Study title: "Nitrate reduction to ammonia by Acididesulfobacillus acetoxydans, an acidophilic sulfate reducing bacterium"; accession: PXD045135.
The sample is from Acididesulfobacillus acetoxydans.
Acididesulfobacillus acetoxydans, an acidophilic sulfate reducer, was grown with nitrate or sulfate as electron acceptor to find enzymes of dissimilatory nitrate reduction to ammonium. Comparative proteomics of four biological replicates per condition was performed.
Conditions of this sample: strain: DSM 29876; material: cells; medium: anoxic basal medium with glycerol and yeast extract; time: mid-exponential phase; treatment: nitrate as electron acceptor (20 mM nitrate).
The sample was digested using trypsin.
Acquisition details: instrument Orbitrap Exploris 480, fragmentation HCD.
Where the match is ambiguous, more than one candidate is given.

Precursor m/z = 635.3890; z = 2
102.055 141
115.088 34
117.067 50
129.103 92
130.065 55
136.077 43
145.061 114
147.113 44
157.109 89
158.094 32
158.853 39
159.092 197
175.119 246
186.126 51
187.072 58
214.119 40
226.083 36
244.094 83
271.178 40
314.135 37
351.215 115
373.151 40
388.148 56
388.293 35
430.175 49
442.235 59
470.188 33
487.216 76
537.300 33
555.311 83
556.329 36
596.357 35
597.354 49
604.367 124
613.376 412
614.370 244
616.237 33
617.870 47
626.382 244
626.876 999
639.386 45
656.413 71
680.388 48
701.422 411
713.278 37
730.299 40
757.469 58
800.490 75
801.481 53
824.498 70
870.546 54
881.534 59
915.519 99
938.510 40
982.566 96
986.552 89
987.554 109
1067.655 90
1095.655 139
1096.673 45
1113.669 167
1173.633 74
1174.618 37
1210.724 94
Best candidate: RGSVLTPLGTLR (confidence 99%)
PTMs: none
Elemental formula: C55H100N18O16
Calculated monoisotopic mass: 1268.7565 Da
Mass error: +5.5 ppm
Share of listed intensity explained: 42%
Bond coverage: 8 of 11
Protein: Glycerol-3-phosphate dehydrogenase (DEACI_1302, A0A8S0W7E1)
Location: 88-99
Taxon: Acididesulfobacillus acetoxydans
Measured neutral mass: 1268.763 Da
Identified fragments: y1-H2O+ at 157.109 | y1-NH3+ at 158.094 | y1+ at 175.119 | y2-NH3+ at 271.178 | b6-H2O+ at 596.357 | b6+ at 614.370 | precursor-H2O++ at 626.382 | precursor-NH3++ at 626.876 | y6-NH3+ at 639.386 | y6+ at 656.413 | y7+ at 757.469 | b8+ at 824.498 | y8+ at 870.546 | b9+ at 881.534 | b10+ at 982.566 | b11+ at 1095.655 | y11+ at 1113.669
Probably mixed in: SGENVNEWADVPSEKLK (3+, m/z 634.65): b2+ at 145.061 | y1+ at 147.113 | b4+ at 388.148 | y3+ at 388.293 | b5+ at 487.216 | y5+ at 604.367 | y6+ at 701.422 | b7+ at 730.299 | y7+ at 800.490 | y8+ at 915.519 | y9+ at 986.552